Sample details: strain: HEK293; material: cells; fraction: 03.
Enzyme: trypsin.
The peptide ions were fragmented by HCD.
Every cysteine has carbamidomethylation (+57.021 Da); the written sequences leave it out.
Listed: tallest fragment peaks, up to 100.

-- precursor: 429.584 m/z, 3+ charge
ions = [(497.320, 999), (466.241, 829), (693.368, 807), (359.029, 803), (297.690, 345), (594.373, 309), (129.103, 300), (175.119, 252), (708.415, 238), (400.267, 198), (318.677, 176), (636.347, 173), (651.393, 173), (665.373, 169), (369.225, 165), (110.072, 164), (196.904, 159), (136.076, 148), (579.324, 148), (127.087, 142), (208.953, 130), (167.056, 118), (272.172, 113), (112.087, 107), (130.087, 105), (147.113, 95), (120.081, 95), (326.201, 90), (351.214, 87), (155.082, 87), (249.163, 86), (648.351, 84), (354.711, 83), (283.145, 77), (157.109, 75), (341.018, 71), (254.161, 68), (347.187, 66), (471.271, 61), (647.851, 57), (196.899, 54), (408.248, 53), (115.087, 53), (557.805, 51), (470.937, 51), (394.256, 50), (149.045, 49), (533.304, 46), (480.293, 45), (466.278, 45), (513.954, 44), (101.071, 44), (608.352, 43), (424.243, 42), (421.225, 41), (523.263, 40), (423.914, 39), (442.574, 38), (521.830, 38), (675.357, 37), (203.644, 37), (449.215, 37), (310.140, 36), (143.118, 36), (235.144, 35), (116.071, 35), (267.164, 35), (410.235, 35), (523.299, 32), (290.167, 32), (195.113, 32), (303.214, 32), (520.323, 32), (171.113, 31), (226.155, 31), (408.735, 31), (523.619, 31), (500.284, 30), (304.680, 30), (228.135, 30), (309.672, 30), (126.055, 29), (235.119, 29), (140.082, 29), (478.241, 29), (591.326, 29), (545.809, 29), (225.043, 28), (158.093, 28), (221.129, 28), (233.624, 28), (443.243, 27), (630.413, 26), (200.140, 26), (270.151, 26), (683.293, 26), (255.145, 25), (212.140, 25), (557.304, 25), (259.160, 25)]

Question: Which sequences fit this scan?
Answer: RPPDLGGPPPRK (0.99)

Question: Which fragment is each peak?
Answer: 112.087 -> imm(R-NH3) | 127.087 -> int GP-CO | 129.103 -> y1-H2O | 130.087 -> y1-NH3 | 143.118 -> int LG-CO | 147.113 -> y1 | 155.082 -> int GP | 171.113 -> int LG | 195.113 -> int PP | 228.135 -> int LGG | 233.624 -> b4²⁺ | 249.163 -> y4²⁺ | 254.161 -> b2 | 290.167 -> b5²⁺ | 297.690 -> y5²⁺ | 303.214 -> y2 | 309.672 -> b6-H2O²⁺ | 310.140 -> int PPD | 318.677 -> b6²⁺ | 326.201 -> y6²⁺ | 347.187 -> b7²⁺ | 351.214 -> b3 | 354.711 -> y7²⁺ | 400.267 -> y3 | 449.215 -> b4-NH3 | 466.241 -> b4 | 480.293 -> y4-NH3 | 497.320 -> y4 | 557.304 -> y11-NH3²⁺ | 579.324 -> b5 | 594.373 -> y5 | 608.352 -> a6 | 636.347 -> b6 | 651.393 -> y6 | 665.373 -> a7 | 675.357 -> b7-H2O | 693.368 -> b7 | 708.415 -> y7